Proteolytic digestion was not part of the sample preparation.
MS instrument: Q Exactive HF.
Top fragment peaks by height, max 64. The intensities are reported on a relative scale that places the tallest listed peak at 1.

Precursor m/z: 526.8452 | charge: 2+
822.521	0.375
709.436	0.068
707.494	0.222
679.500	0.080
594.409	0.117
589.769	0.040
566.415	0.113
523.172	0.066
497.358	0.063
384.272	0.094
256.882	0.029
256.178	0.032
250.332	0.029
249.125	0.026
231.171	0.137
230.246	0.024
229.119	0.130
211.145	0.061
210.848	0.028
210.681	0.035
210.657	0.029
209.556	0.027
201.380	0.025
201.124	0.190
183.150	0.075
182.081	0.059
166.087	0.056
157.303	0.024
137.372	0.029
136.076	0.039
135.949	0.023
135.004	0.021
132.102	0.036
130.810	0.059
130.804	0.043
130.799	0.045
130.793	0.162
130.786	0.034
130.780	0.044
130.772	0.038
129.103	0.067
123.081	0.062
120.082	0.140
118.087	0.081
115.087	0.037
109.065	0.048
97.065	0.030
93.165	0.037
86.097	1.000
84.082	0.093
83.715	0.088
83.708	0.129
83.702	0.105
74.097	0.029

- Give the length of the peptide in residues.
  It contains 9 residues.

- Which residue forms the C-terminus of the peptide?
  That is valine (V).

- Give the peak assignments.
  118.087 is y1 +V, 231.171 is y2 +L, 256.178 is b2 +RV, 384.272 is b3 +K, 594.409 is b5 +PI, 707.494 is b6 +I, 822.521 is b7 +D, 566.415 is a5, 679.500 is a6, 183.150 is internal PI-CO, 201.124 is internal ID-CO, 211.145 is internal PI, 229.119 is internal ID, 84.082 is immonium K-NH3, 86.097 is immonium L/I

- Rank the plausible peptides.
  #1 RVKPIIDLV - 99%

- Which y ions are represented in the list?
  y1 and y2.

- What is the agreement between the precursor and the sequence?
  The computed m/z is 526.8450; the error is therefore +0.5 ppm.

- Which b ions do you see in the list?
  b2, b3, b5, b6 and b7.